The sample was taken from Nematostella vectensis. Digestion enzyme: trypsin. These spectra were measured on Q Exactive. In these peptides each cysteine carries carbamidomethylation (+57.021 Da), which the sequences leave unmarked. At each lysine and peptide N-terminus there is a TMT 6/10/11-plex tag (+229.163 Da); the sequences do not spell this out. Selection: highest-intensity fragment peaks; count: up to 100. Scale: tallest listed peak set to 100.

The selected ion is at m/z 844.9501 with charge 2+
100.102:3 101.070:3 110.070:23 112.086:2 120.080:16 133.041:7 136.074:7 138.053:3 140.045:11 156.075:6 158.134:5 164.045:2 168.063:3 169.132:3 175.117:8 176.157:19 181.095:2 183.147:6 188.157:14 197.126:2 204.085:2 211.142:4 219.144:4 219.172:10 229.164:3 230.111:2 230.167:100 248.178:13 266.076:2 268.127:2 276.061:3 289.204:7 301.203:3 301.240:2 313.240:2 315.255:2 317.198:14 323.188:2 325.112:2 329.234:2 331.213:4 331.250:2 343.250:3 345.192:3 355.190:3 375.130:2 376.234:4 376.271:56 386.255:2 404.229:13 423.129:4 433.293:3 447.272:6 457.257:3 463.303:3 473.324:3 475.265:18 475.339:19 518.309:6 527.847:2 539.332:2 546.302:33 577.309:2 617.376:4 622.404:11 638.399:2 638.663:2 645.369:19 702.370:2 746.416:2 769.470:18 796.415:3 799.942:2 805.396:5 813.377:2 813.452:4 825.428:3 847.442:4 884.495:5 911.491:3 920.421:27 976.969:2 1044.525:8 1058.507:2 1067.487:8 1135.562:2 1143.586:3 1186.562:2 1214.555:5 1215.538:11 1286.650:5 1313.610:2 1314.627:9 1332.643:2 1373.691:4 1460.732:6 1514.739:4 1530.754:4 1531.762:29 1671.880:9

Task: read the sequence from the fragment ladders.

Taking the precursor at m/z 844.9501 with its charge of 2+, we get a neutral mass of 1687.886 Da.

y ladder (C-terminus first), start = water + proton (19.018):
y1 376.271: +357.253 = K(+229.16)
y2 475.339: +99.068 = V
y3 622.404: +147.065 = F
y4 769.470: +147.066 = F
y5 884.495: +115.025 = D
y6 1044.525: +160.030 = C(+57.02)
y7 1143.586: +99.061 = V
Interval from the last y ion to the full peptide (MH+): 545.31 = perhaps C(+57.02) + R, after taking off the terminal +229.16 (order unknown)

Stepping through the b ions from the N-terminus, beginning from a proton (1.007):
b1 317.198: +316.191 = S with the terminal +229.16
b2 404.229: +87.031 = S
b3 475.265: +71.036 = A
b4 546.302: +71.037 = A
b5 645.369: +99.067 = V
b6 805.396: +160.027 = C(+57.02)
b7 920.421: +115.025 = D
b8 1067.487: +147.066 = F
b9 1214.555: +147.068 = F
Delta mass, final b ion to full peptide (MH+ minus water): 456.33 = perhaps K(+229.16) + V (order unknown)

The matched peptide is SSAAVCDFFVK, calculated mass 1687.901 Da.

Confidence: firm, 99%
Labelled peaks:
120.08: immonium F
133.04: immonium C(cam)
230.11: SAA internal
230.17: whole tag
289.20: a1
317.20: b1
375.13: VCD internal
376.23: a2
376.27: y1
404.23: b2
423.13: CDF internal
447.27: a3
457.26: b3-H2O
475.27: b3
475.34: y2
518.31: a4
546.30: b4
617.38: a5
622.40: y3
645.37: b5
769.47: y4
805.40: b6
884.50: y5
920.42: b7
1044.53: y6
1067.49: b8
1143.59: y7
1186.56: a9
1214.56: b9